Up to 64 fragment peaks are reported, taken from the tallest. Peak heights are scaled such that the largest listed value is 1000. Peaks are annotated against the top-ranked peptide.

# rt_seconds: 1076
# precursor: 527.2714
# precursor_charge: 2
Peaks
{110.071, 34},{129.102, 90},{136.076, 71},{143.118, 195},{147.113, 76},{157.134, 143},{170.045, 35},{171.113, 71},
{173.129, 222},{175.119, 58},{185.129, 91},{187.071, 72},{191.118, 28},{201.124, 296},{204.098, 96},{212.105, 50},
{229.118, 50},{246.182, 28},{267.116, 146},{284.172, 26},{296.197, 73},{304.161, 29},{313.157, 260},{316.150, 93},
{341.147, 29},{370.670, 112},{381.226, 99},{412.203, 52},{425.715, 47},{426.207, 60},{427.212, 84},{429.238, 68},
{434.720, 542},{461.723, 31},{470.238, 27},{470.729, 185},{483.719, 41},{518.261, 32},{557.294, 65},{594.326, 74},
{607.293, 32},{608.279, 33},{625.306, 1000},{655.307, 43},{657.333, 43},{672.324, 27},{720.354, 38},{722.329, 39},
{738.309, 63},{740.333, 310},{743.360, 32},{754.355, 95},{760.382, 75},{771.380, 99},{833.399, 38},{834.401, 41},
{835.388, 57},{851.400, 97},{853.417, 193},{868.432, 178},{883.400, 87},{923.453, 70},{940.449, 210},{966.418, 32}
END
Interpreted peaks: 175.119 -> y1 +R, 304.161 -> y2 +E, 625.306 -> y5 +PSH, 313.157 -> y5++, 740.333 -> y6 +D, 370.670 -> y6++, 853.417 -> y7 +L, 427.212 -> y7++, 940.449 -> y8 +S, 470.729 -> y8++, 201.124 -> b2 +LS, 429.238 -> b4 +LD, 607.293 -> y5-H2O, 608.279 -> y5-NH3, 722.329 -> y6-H2O, 461.723 -> y8-H2O++, 296.197 -> b3-H2O, 173.129 -> a2, 518.261 -> parent-H2O++, 229.118 -> int(LD), 316.150 -> int(SLD), 110.071 -> imm. H
Plausible peptides:
#1 LSLDPSHER (99%)
Modified residues: none
Theoretical neutral mass: 1052.5251 Da
Intensity explained: 51%
Cleavages seen: 6 of 8
Taxon: Mus musculus
Specificity: one end was not made by the enzyme
Residues whose order the peaks leave open: P5-H7

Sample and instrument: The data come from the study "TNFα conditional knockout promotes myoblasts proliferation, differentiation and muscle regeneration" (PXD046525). The sample derives from Mus musculus. The sample: material: primary myoblasts; genotype: floxed control (Tnf flox); time: 2 days differentiation; extract: cytoplasmic protein fraction. Proteolytic enzyme: trypsin. Setup: Orbitrap Exploris 480, HCD.